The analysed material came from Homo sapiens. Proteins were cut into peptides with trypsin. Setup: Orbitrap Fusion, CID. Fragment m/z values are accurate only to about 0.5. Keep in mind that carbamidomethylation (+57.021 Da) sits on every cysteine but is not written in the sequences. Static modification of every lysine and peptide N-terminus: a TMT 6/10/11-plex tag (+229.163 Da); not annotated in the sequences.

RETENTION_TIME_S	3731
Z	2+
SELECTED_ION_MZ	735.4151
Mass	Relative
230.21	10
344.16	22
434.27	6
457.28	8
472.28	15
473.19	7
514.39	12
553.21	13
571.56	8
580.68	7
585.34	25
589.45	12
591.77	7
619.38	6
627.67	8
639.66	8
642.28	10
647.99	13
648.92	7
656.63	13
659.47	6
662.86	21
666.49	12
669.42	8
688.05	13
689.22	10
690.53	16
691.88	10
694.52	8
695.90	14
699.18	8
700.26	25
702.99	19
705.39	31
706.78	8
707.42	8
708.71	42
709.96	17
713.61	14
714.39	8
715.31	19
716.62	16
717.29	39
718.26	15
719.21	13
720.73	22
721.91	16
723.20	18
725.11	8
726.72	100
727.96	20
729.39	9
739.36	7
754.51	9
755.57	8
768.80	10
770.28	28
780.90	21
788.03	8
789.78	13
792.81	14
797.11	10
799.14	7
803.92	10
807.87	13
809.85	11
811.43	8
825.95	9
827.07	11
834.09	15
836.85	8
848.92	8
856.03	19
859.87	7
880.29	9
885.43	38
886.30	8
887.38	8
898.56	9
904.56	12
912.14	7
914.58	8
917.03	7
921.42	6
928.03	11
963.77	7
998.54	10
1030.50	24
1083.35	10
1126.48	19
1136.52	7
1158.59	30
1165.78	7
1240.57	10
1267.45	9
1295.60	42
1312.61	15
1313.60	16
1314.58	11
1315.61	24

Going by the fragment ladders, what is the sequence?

Given a precursor m/z of 735.4151 and a charge of 2+, the neutral mass equals 1468.816 Da.

y ladder from the C-terminus, baseline water + proton = 19.018:
y ion 553.21: +534.19 = a stretch of undetermined residues
y ion 700.26: +147.05 = F
y ion 885.43: +185.17 = a mass that would fit A + N, or G + Q
y ion 998.54: +113.11 = L/I
y ion 1126.48: +127.94 = Q
Beyond the last y ion, up to the whole peptide (MH+): 343.34 = N with the terminal +229.16

Take a proton (1.007) as the start and read the b series from the N-terminus:
b1 344.16: +343.15 = N with the terminal +229.16
b2 472.28: +128.12 = Q
b3 585.34: +113.06 = L/I
b4 642.28: +56.94 = G
b5 770.28: +128.00 = Q
b7 1030.50: +260.22 = a mass that would fit E + M, or F + L/I, or L/I + M(+15.99), or P + Y
b8 1158.59: +128.09 = Q
b9 1295.60: +137.01 = H
The whole peptide (MH+ - H2O) lies 156.21 above the last b ion, matching R

The complement of y 553.21 lies 112.88 from b 1030.50: L/I

Assigned peptide NQLGQFLQHR, theoretical mass 1468.810 Da. The masses do not tell L from I, so that choice is not read from the ladders.

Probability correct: 99%
What each peak is:
344.16,b1
472.28,b2
553.21,y4
585.34,b3
642.28,b4
700.26,y5
726.72,precursor-H2O 2+
770.28,b5
811.43,y6-NH3
885.43,y7
886.30,y7 isotope
998.54,y8
1030.50,b7
1126.48,y9
1158.59,b8
1295.60,b9